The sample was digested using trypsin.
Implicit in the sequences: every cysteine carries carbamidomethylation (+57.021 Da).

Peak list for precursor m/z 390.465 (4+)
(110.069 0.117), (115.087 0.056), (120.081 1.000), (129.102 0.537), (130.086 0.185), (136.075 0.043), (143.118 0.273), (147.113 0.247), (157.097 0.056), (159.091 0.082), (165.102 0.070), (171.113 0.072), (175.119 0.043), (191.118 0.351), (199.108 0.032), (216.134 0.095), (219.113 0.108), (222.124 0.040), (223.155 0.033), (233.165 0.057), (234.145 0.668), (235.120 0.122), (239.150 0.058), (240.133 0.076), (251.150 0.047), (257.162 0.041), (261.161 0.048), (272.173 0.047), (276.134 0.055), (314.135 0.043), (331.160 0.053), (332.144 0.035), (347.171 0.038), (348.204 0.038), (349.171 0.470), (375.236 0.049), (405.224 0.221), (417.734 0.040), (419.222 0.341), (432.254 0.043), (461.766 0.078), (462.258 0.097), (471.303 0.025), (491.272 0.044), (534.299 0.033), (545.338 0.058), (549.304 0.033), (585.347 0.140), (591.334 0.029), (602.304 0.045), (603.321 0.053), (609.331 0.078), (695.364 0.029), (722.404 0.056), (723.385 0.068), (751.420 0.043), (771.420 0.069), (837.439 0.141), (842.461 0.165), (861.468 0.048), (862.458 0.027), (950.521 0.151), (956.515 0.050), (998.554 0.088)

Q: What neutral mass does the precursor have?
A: It comes to 1557.831 Da, via (m/z − 1.00728) × 4.

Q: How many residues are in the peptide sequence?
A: Residue count: 13.

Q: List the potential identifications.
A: AFQKQPHIFLN(deam)SK, probability 0.99

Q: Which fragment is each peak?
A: 147.113 [y1] | 234.145 [y2] | 349.171 [y3] | 462.258 [y4] | 609.331 [y5] | 722.404 [y6] | 956.515 [y8] | 219.113 [b2] | 347.171 [b3] | 603.321 [b5] | 837.439 [b7] | 419.222 [b7²⁺] | 950.521 [b8] | 549.304 [b9²⁺] | 129.102 [y1-H2O] | 130.086 [y1-NH3] | 216.134 [y2-H2O] | 331.160 [y3-H2O] | 332.144 [y3-NH3] | 191.118 [a2] | 223.155 [int HI-CO] | 233.165 [int IF-CO] | 235.120 [int PH] | 251.150 [int HI] | 257.162 [int QK] | 261.161 [int IF] | 276.134 [int FQ] | 348.204 [int PHI] | 491.272 [int KQPH] | 723.385 [int PHIFLN(deam)] | 110.069 [Imm-H] | 120.081 [Imm-F]